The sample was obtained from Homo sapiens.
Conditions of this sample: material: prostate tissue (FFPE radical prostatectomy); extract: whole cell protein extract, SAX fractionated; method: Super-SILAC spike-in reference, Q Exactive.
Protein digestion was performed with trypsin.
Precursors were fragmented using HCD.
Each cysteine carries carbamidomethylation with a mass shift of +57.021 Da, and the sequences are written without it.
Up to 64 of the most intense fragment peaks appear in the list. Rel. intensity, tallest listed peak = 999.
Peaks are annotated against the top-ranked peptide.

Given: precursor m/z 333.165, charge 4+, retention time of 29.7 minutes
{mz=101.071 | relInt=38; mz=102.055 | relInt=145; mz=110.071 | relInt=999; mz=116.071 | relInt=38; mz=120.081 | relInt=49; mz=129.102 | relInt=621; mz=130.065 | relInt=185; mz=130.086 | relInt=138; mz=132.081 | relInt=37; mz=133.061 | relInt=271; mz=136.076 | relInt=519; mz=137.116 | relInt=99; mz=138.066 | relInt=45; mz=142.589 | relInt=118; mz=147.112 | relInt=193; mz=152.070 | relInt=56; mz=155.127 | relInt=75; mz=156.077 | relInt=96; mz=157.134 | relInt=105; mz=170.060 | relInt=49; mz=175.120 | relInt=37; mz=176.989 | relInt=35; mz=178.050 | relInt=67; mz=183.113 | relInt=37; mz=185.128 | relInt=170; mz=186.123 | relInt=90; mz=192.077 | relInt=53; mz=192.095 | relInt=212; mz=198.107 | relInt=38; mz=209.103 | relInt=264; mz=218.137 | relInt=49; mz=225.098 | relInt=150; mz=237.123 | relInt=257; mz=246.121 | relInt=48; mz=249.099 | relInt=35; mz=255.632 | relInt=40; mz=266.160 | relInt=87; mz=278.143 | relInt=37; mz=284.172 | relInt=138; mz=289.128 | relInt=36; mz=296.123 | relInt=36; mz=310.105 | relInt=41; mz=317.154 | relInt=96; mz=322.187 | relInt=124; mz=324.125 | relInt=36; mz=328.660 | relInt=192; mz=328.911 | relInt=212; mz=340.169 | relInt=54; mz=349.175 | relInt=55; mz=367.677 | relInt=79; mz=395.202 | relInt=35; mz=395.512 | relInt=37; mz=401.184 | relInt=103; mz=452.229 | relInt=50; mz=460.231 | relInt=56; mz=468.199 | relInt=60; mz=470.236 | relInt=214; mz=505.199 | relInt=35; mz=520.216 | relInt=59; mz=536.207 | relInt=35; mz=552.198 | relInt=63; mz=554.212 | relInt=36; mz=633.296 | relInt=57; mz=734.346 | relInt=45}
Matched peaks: 147.112 -> y1 +K; 284.172 -> y2 +H; 142.589 -> y2^2; 470.236 -> y4 +GE; 633.296 -> y5 +Y; 317.154 -> y5^2; 734.346 -> y6 +T; 367.677 -> y6^2; 460.231 -> y8^2 +GK; 225.098 -> b2 +HS; 468.199 -> b4 +WG; 349.175 -> b6^2 +KT; 129.102 -> y1-18; 130.086 -> y1-17; 266.160 -> y2-18; 395.202 -> y3-18; 198.107 -> y3-18^2; 452.229 -> y4-18; 340.169 -> b6-18^2; 328.660 -> precursor-18^4; 328.911 -> precursor-17^4; 186.123 -> internal GK; 102.055 -> E immonium; 110.071 -> H immonium; 136.076 -> Y immonium
ID: HSWGKTYGEHK, 99%
Mods: none; Theoretical neutral mass: 1328.6262 Da; Cleavages seen: 8 of 10; Protein's organism: Homo sapiens; Observed mass: 1328.631 Da; Residues whose order the peaks leave open: H1-S2, G8-E9